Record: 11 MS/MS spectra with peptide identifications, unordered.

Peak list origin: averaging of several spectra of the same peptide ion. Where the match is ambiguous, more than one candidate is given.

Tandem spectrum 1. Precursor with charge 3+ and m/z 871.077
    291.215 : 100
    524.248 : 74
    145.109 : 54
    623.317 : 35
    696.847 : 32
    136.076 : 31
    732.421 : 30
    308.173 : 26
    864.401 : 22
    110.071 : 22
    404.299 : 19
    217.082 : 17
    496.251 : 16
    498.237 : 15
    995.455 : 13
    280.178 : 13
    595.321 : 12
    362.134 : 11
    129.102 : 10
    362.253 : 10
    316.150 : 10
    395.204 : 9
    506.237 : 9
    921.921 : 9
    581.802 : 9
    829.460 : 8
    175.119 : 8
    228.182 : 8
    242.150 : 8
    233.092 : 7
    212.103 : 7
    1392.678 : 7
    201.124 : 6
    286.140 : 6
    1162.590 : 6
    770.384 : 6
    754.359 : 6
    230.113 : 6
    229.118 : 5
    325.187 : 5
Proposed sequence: [iTRAQ4plex]-YSEVFNGYDTEC[Carbamidomethyl]NRPC[Carbamidomethyl]AIK[iTRAQ4plex] - confident, 99%
Fragment assignments:
    291.215 : 100 "y(1)"
    524.248 : 74 "b(3)"
    145.109 : 54 "intact tag"
    623.317 : 35 "b(4)"
    696.847 : 32 "y(10)++"
    136.076 : 31 "imm. Y"
    732.421 : 30 "y(5)"
    308.173 : 26 "b(1)"
    864.401 : 22 "y(13)++"
    110.071 : 22 "?"
    404.299 : 19 "y(2)"
    217.082 : 17 "SE internal"
    496.251 : 16 "a(3)"
    498.237 : 15 "?"
    995.455 : 13 "?"
    280.178 : 13 "a(1)"
    595.321 : 12 "a(4)"
    362.134 : 11 "?"
    129.102 : 10 "?"
    362.253 : 10 "?"
    316.150 : 10 "SEV internal"
    395.204 : 9 "b(2)"
    506.237 : 9 "b(3)-H2O"
    921.921 : 9 "?"
    581.802 : 9 "y(8)++"
    829.460 : 8 "?"
    175.119 : 8 "?"
    228.182 : 8 "?"
    242.150 : 8 "?"
    233.092 : 7 "?"
    212.103 : 7 "?"
    1392.678 : 7 "y(10)"
    201.124 : 6 "EV-CO internal"
    286.140 : 6 "?"
    1162.590 : 6 "y(8)"
    770.384 : 6 "b(5)"
    754.359 : 6 "y(11)++"
    230.113 : 6 "?"
    229.118 : 5 "EV internal"
    325.187 : 5 "?"

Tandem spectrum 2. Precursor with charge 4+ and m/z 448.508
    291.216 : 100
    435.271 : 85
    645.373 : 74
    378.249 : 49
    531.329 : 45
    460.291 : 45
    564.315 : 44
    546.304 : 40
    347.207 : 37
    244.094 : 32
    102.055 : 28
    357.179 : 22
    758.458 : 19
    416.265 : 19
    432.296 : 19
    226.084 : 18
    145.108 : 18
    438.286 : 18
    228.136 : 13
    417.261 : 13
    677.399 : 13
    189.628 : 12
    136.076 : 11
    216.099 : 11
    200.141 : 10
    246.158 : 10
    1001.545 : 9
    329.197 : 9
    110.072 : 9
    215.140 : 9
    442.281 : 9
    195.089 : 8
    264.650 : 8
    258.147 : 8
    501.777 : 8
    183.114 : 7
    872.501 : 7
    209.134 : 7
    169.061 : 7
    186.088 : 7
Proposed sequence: [iTRAQ4plex]-TTIANINELIEGSK[iTRAQ4plex] - confident, 99%
Fragment assignments:
    291.216 : 100 "y(1)"
    435.271 : 85 "y(3)"
    645.373 : 74 "b(5)"
    378.249 : 49 "y(2)"
    531.329 : 45 "b(4)"
    460.291 : 45 "b(3)"
    564.315 : 44 "y(4)"
    546.304 : 40 "y(4)-H2O"
    347.207 : 37 "b(2)"
    244.094 : 32 "NE internal"
    102.055 : 28 "imm. E"
    357.179 : 22 "INE internal"
    758.458 : 19 "b(6)"
    416.265 : 19 "?"
    432.296 : 19 "a(3)"
    226.084 : 18 "NE-H2O internal"
    145.108 : 18 "intact tag"
    438.286 : 18 "?"
    228.136 : 13 "NI internal"
    417.261 : 13 "y(3)-H2O"
    677.399 : 13 "y(5)"
    189.628 : 12 "y(2)++"
    136.076 : 11 "?"
    216.099 : 11 "NE-CO internal"
    200.141 : 10 "NI-CO internal"
    246.158 : 10 "b(1)"
    1001.545 : 9 "b(8)"
    329.197 : 9 "b(2)-H2O"
    110.072 : 9 "?"
    215.140 : 9 "TI internal"
    442.281 : 9 "b(3)-H2O"
    195.089 : 8 "?"
    264.650 : 8 "?"
    258.147 : 8 "?"
    501.777 : 8 "?"
    183.114 : 7 "?"
    872.501 : 7 "b(7)"
    209.134 : 7 "y(3)-H2O++"
    169.061 : 7 "?"
    186.088 : 7 "AN internal"

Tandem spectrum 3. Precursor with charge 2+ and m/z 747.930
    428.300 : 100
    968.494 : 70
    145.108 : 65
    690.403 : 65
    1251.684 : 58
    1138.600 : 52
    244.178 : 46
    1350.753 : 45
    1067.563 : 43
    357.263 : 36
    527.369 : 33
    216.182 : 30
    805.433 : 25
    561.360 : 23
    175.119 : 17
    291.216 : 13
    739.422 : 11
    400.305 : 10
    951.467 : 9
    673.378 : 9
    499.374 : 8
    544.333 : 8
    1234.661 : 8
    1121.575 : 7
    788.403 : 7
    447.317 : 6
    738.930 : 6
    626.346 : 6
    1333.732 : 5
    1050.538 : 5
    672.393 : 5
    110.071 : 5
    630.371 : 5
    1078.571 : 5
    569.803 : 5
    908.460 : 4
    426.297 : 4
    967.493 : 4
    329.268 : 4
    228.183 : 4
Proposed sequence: [iTRAQ4plex]-VLAVYDENK[iTRAQ4plex]R - confident, 99%
Fragment assignments:
    428.300 : 100 "b(3)"
    968.494 : 70 "y(6)"
    145.108 : 65 "intact tag"
    690.403 : 65 "y(4)"
    1251.684 : 58 "y(9)"
    1138.600 : 52 "y(8)"
    244.178 : 46 "b(1)"
    1350.753 : 45 "?"
    1067.563 : 43 "y(7)"
    357.263 : 36 "b(2)"
    527.369 : 33 "b(4)"
    216.182 : 30 "a(1)"
    805.433 : 25 "?"
    561.360 : 23 "y(3)"
    175.119 : 17 "y(1)"
    291.216 : 13 "?"
    739.422 : 11 "parent-NH3++"
    400.305 : 10 "a(3)"
    951.467 : 9 "y(6)-NH3"
    673.378 : 9 "y(4)-NH3"
    499.374 : 8 "a(4)"
    544.333 : 8 "y(3)-NH3"
    1234.661 : 8 "y(9)-NH3"
    1121.575 : 7 "y(8)-NH3"
    788.403 : 7 "y(5)-NH3"
    447.317 : 6 "y(2)"
    738.930 : 6 "parent-H2O++"
    626.346 : 6 "y(9)++"
    1333.732 : 5 "?"
    1050.538 : 5 "y(7)-NH3"
    672.393 : 5 "y(4)-H2O"
    110.071 : 5 "?"
    630.371 : 5 "?"
    1078.571 : 5 "?"
    569.803 : 5 "y(8)++"
    908.460 : 4 "?"
    426.297 : 4 "?"
    967.493 : 4 "?"
    329.268 : 4 "a(2)"
    228.183 : 4 "?"

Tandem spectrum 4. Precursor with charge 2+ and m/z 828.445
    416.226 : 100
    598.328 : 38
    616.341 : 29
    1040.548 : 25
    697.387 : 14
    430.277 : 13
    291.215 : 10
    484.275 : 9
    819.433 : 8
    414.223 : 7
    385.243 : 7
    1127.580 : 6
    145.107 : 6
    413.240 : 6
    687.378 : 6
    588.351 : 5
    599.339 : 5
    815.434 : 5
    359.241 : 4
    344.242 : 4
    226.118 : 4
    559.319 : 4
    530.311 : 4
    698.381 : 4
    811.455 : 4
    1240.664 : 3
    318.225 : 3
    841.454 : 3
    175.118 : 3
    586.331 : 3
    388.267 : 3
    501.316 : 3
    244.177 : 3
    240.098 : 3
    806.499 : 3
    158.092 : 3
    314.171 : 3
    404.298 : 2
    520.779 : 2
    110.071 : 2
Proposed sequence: [iTRAQ4plex]-VGDLSPQQQEALAR - confident, 99%
Fragment assignments:
    416.226 : 100 "b(3)"
    598.328 : 38 "b(5)-H2O"
    616.341 : 29 "b(5)"
    1040.548 : 25 "y(9)"
    697.387 : 14 "?"
    430.277 : 13 "y(4)"
    291.215 : 10 "?"
    484.275 : 9 "?"
    819.433 : 8 "parent-H2O++"
    414.223 : 7 "?"
    385.243 : 7 "?"
    1127.580 : 6 "y(10)"
    145.107 : 6 "intact tag"
    413.240 : 6 "?"
    687.378 : 6 "y(6)"
    588.351 : 5 "a(5)"
    599.339 : 5 "b(5)-H2O M+1"
    815.434 : 5 "y(7)"
    359.241 : 4 "y(3)"
    344.242 : 4 "?"
    226.118 : 4 "PQ internal"
    559.319 : 4 "y(5)"
    530.311 : 4 "?"
    698.381 : 4 "?"
    811.455 : 4 "?"
    1240.664 : 3 "y(11)"
    318.225 : 3 "?"
    841.454 : 3 "b(7)"
    175.118 : 3 "y(1)"
    586.331 : 3 "?"
    388.267 : 3 "?"
    501.316 : 3 "?"
    244.177 : 3 "b(1)"
    240.098 : 3 "?"
    806.499 : 3 "?"
    158.092 : 3 "y(1)-NH3"
    314.171 : 3 "EAL internal"
    404.298 : 2 "?"
    520.779 : 2 "y(9)++"
    110.071 : 2 "?"

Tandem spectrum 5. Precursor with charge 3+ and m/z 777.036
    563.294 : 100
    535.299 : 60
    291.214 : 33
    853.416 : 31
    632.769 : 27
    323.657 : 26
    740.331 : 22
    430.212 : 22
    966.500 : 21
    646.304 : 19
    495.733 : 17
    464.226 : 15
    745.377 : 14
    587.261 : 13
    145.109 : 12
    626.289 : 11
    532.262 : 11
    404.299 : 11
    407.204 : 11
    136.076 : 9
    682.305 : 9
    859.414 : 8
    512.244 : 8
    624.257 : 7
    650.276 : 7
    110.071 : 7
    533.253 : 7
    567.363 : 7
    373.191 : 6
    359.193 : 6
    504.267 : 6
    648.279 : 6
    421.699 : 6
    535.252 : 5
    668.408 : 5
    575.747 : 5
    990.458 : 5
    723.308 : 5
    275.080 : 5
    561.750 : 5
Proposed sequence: [iTRAQ4plex]-YSHNVNMC[Carbamidomethyl]NVLINNSSYR - confident, 99%
Fragment assignments:
    563.294 : 100 "?"
    535.299 : 60 "?"
    291.214 : 33 "?"
    853.416 : 31 "y(7)"
    632.769 : 27 "b(9)++"
    323.657 : 26 "b(4)++"
    740.331 : 22 "y(6)"
    430.212 : 22 "b(6)++"
    966.500 : 21 "y(8)"
    646.304 : 19 "b(4)"
    495.733 : 17 "b(7)++"
    464.226 : 15 "?"
    745.377 : 14 "b(5)"
    587.261 : 13 "?"
    145.109 : 12 "intact tag"
    626.289 : 11 "y(5)"
    532.262 : 11 "b(3)"
    404.299 : 11 "?"
    407.204 : 11 "y(3)-H2O"
    136.076 : 9 "imm. Y"
    682.305 : 9 "b(10)++"
    859.414 : 8 "b(6)"
    512.244 : 8 "y(4)"
    624.257 : 7 "b(9)-NH3++"
    650.276 : 7 "?"
    110.071 : 7 "imm. H"
    533.253 : 7 "?"
    567.363 : 7 "?"
    373.191 : 6 "b(5)++"
    359.193 : 6 "?"
    504.267 : 6 "a(3)"
    648.279 : 6 "?"
    421.699 : 6 "b(6)-NH3++"
    535.252 : 5 "?"
    668.408 : 5 "?"
    575.747 : 5 "b(8)++"
    990.458 : 5 "b(7)"
    723.308 : 5 "y(6)-NH3"
    275.080 : 5 "C[Carbamidomethyl]N internal"
    561.750 : 5 "?"

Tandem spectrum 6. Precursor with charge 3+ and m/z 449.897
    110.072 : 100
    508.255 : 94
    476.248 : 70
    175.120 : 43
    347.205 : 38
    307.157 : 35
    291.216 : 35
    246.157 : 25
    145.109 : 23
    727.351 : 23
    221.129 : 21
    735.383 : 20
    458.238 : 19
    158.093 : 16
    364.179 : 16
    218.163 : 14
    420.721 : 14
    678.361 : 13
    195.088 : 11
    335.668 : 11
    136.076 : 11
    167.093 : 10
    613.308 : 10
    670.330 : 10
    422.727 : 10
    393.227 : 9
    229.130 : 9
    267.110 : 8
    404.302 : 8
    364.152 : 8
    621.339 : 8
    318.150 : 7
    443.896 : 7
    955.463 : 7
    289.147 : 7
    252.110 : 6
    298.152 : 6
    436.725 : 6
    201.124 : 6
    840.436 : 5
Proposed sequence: [iTRAQ4plex]-TFDLGGHETAR - confident, 99%
Fragment assignments:
    110.072 : 100 "imm. H"
    508.255 : 94 "b(3)"
    476.248 : 70 "y(4)"
    175.120 : 43 "y(1)"
    347.205 : 38 "y(3)"
    307.157 : 35 "y(5)++"
    291.216 : 35 "?"
    246.157 : 25 "b(1)"
    145.109 : 23 "intact tag"
    727.351 : 23 "y(7)"
    221.129 : 21 "?"
    735.383 : 20 "b(6)"
    458.238 : 19 "y(4)-H2O"
    158.093 : 16 "y(1)-NH3"
    364.179 : 16 "y(7)++"
    218.163 : 14 "a(1)"
    420.721 : 14 "y(8)++"
    678.361 : 13 "b(5)"
    195.088 : 11 "GH internal"
    335.668 : 11 "y(6)++"
    136.076 : 11 "?"
    167.093 : 10 "GH-CO internal"
    613.308 : 10 "y(5)"
    670.330 : 10 "y(6)"
    422.727 : 10 "?"
    393.227 : 9 "b(2)"
    229.130 : 9 "y(2)-NH3"
    267.110 : 8 "HE internal"
    404.302 : 8 "?"
    364.152 : 8 "?"
    621.339 : 8 "b(4)"
    318.150 : 7 "?"
    443.896 : 7 "parent-H2O+++"
    955.463 : 7 "y(9)"
    289.147 : 7 "?"
    252.110 : 6 "GGH internal"
    298.152 : 6 "y(5)-H2O++"
    436.725 : 6 "b(7)++"
    201.124 : 6 "?"
    840.436 : 5 "y(8)"

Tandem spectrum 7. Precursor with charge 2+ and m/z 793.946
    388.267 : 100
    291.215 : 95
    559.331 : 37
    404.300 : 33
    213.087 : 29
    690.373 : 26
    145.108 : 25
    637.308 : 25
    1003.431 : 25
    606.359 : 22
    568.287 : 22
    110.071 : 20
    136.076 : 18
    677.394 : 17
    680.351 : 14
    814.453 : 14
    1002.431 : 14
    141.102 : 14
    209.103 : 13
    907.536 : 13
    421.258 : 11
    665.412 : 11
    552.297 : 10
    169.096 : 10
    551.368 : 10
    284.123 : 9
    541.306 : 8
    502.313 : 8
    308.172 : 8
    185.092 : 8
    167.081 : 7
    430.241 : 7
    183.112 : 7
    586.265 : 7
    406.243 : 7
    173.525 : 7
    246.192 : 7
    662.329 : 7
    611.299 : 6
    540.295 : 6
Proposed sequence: [iTRAQ4plex]-YIMQLENFLK[iTRAQ4plex] - confident, 99%
Fragment assignments:
    388.267 : 100 "?"
    291.215 : 95 "y(1)"
    559.331 : 37 "?"
    404.300 : 33 "y(2)"
    213.087 : 29 "?"
    690.373 : 26 "?"
    145.108 : 25 "intact tag"
    637.308 : 25 "?"
    1003.431 : 25 "?"
    606.359 : 22 "?"
    568.287 : 22 "?"
    110.071 : 20 "?"
    136.076 : 18 "imm. Y"
    677.394 : 17 "?"
    680.351 : 14 "b(4)"
    814.453 : 14 "?"
    1002.431 : 14 "?"
    141.102 : 14 "?"
    209.103 : 13 "?"
    907.536 : 13 "y(6)"
    421.258 : 11 "b(2)"
    665.412 : 11 "y(4)"
    552.297 : 10 "b(3)"
    169.096 : 10 "?"
    551.368 : 10 "y(3)"
    284.123 : 9 "?"
    541.306 : 8 "?"
    502.313 : 8 "?"
    308.172 : 8 "b(1)"
    185.092 : 8 "?"
    167.081 : 7 "?"
    430.241 : 7 "?"
    183.112 : 7 "?"
    586.265 : 7 "?"
    406.243 : 7 "?"
    173.525 : 7 "?"
    246.192 : 7 "?"
    662.329 : 7 "?"
    611.299 : 6 "?"
    540.295 : 6 "?"

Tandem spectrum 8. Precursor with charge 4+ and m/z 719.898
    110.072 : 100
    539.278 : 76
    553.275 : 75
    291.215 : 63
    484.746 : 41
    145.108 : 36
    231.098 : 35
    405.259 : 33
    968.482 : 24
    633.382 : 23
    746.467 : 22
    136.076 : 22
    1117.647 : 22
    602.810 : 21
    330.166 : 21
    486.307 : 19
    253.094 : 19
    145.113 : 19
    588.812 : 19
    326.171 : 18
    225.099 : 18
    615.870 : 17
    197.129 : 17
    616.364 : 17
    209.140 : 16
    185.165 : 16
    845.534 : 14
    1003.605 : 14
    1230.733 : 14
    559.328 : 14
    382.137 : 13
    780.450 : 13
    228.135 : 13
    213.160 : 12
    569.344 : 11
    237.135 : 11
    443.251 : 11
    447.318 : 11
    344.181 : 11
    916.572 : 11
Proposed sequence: [iTRAQ4plex]-VLETHEDHVITEVLNSAVIGERK[iTRAQ4plex] - confident, 99%
Fragment assignments:
    110.072 : 100 "imm. H"
    539.278 : 76 "?"
    553.275 : 75 "b(8)++"
    291.215 : 63 "y(1)"
    484.746 : 41 "b(7)++"
    145.108 : 36 "intact tag"
    231.098 : 35 "ET internal"
    405.259 : 33 "?"
    968.482 : 24 "b(7)"
    633.382 : 23 "y(4)"
    746.467 : 22 "y(5)"
    136.076 : 22 "?"
    1117.647 : 22 "y(9)"
    602.810 : 21 "b(9)++"
    330.166 : 21 "TEV internal"
    486.307 : 19 "b(3)"
    253.094 : 19 "DH internal"
    145.113 : 19 "?"
    588.812 : 19 "?"
    326.171 : 18 "LET-H2O internal"
    225.099 : 18 "DH-CO internal"
    615.870 : 17 "y(10)++"
    197.129 : 17 "?"
    616.364 : 17 "y(10)++ M+1"
    209.140 : 16 "HV-CO internal"
    185.165 : 16 "VI-CO internal"
    845.534 : 14 "y(6)"
    1003.605 : 14 "y(8)"
    1230.733 : 14 "y(10)"
    559.328 : 14 "y(9)++"
    382.137 : 13 "HED internal"
    780.450 : 13 "y(13)++"
    228.135 : 13 "LN internal"
    213.160 : 12 "VI internal"
    569.344 : 11 "b(4)-H2O"
    237.135 : 11 "HV internal"
    443.251 : 11 "VITE internal"
    447.318 : 11 "y(2)"
    344.181 : 11 "LET internal"
    916.572 : 11 "y(7)"

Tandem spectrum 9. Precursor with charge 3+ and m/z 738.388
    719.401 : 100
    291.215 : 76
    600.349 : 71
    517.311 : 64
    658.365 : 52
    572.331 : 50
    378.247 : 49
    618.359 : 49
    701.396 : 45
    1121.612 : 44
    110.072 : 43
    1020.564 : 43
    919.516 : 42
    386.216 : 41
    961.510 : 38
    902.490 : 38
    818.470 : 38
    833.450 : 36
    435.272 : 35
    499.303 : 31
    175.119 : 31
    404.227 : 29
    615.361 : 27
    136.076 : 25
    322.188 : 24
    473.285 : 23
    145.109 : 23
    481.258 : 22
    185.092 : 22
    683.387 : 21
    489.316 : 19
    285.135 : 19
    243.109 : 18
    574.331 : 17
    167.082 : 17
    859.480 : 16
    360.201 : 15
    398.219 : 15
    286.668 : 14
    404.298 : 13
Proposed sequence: [iTRAQ4plex]-TGTLTTNQMTTTVFHLFR - confident, 99%
Fragment assignments:
    719.401 : 100 "b(6)"
    291.215 : 76 "?"
    600.349 : 71 "b(5)-H2O"
    517.311 : 64 "b(4)"
    658.365 : 52 "?"
    572.331 : 50 "y(4)"
    378.247 : 49 "?"
    618.359 : 49 "b(5)"
    701.396 : 45 "b(6)-H2O"
    1121.612 : 44 "y(9)"
    110.072 : 43 "imm. H"
    1020.564 : 43 "y(8)"
    919.516 : 42 "y(7)"
    386.216 : 41 "b(3)-H2O"
    961.510 : 38 "b(8)"
    902.490 : 38 "y(7)-NH3"
    818.470 : 38 "y(6)"
    833.450 : 36 "b(7)"
    435.272 : 35 "y(3)"
    499.303 : 31 "b(4)-H2O"
    175.119 : 31 "y(1)"
    404.227 : 29 "b(3)"
    615.361 : 27 "?"
    136.076 : 25 "?"
    322.188 : 24 "y(2)"
    473.285 : 23 "?"
    145.109 : 23 "intact tag"
    481.258 : 22 "?"
    185.092 : 22 "?"
    683.387 : 21 "?"
    489.316 : 19 "a(4)"
    285.135 : 19 "FH internal"
    243.109 : 18 "NQ internal"
    574.331 : 17 "?"
    167.082 : 17 "?"
    859.480 : 16 "?"
    360.201 : 15 "y(5)++"
    398.219 : 15 "FHL internal"
    286.668 : 14 "y(4)++"
    404.298 : 13 "?"

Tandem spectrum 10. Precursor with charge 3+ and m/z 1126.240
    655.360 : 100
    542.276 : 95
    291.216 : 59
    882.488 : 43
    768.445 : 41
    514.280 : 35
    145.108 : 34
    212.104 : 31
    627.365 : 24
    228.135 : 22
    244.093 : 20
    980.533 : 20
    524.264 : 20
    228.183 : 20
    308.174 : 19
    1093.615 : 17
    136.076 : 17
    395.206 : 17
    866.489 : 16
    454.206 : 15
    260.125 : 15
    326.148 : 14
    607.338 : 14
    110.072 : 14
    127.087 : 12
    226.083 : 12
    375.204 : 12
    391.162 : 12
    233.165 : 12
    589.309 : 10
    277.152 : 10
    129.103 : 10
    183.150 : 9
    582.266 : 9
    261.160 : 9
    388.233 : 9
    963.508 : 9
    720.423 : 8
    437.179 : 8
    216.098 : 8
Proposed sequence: [iTRAQ4plex]-YSFLLNPNNQQTSENEFILNFLSNNK[iTRAQ4plex] - probable, 90%
Fragment assignments:
    655.360 : 100 "b(4)"
    542.276 : 95 "b(3)"
    291.216 : 59 "y(1)"
    882.488 : 43 "b(6)"
    768.445 : 41 "b(5)"
    514.280 : 35 "a(3)"
    145.108 : 34 "intact tag"
    212.104 : 31 "NP internal"
    627.365 : 24 "a(4)"
    228.135 : 22 "LN internal"
    244.093 : 20 "EN internal"
    980.533 : 20 "y(7)"
    524.264 : 20 "b(3)-H2O"
    228.183 : 20 "?"
    308.174 : 19 "b(1)"
    1093.615 : 17 "?"
    136.076 : 17 "imm. Y"
    395.206 : 17 "b(2)"
    866.489 : 16 "y(6)"
    454.206 : 15 "PNNQ internal"
    260.125 : 15 "?"
    326.148 : 14 "NPN internal"
    607.338 : 14 "?"
    110.072 : 14 "?"
    127.087 : 12 "?"
    226.083 : 12 "EN-H2O internal"
    375.204 : 12 "LNF internal"
    391.162 : 12 "NEF internal"
    233.165 : 12 "FL-CO internal"
    589.309 : 10 "y(4)-NH3"
    277.152 : 10 "?"
    129.103 : 10 "?"
    183.150 : 9 "?"
    582.266 : 9 "PNNQQ internal"
    261.160 : 9 "FL internal"
    388.233 : 9 "y(2)-NH3"
    963.508 : 9 "y(7)-NH3"
    720.423 : 8 "?"
    437.179 : 8 "?"
    216.098 : 8 "EN-CO internal"

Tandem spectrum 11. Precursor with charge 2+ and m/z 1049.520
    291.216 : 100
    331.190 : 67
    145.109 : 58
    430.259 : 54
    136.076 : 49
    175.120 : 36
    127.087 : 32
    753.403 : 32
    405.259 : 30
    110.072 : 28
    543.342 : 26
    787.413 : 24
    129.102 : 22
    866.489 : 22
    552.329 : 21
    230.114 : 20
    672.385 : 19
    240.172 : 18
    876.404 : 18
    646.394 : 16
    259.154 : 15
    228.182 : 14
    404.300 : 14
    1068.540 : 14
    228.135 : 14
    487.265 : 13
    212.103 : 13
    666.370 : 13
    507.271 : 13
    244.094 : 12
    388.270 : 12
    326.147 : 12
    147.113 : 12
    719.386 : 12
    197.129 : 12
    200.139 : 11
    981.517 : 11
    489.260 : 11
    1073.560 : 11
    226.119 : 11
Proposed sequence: [iTRAQ4plex]-WVIEDNESDISNFNK[iTRAQ4plex] - confident, 99%
Fragment assignments:
    291.216 : 100 "y(1)"
    331.190 : 67 "b(1)"
    145.109 : 58 "intact tag"
    430.259 : 54 "b(2)"
    136.076 : 49 "?"
    175.120 : 36 "?"
    127.087 : 32 "?"
    753.403 : 32 "y(5)"
    405.259 : 30 "y(2)"
    110.072 : 28 "?"
    543.342 : 26 "b(3)"
    787.413 : 24 "b(5)"
    129.102 : 22 "?"
    866.489 : 22 "y(6)"
    552.329 : 21 "y(3)"
    230.114 : 20 "?"
    672.385 : 19 "b(4)"
    240.172 : 18 "?"
    876.404 : 18 "?"
    646.394 : 16 "?"
    259.154 : 15 "?"
    228.182 : 14 "?"
    404.300 : 14 "?"
    1068.540 : 14 "y(8)"
    228.135 : 14 "?"
    487.265 : 13 "?"
    212.103 : 13 "?"
    666.370 : 13 "y(4)"
    507.271 : 13 "?"
    244.094 : 12 "NE internal"
    388.270 : 12 "?"
    326.147 : 12 "?"
    147.113 : 12 "?"
    719.386 : 12 "?"
    197.129 : 12 "?"
    200.139 : 11 "?"
    981.517 : 11 "y(7)"
    489.260 : 11 "?"
    1073.560 : 11 "?"
    226.119 : 11 "?"

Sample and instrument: Organism(s): Plasmodium falciparum. Fragmentation was done with HCD.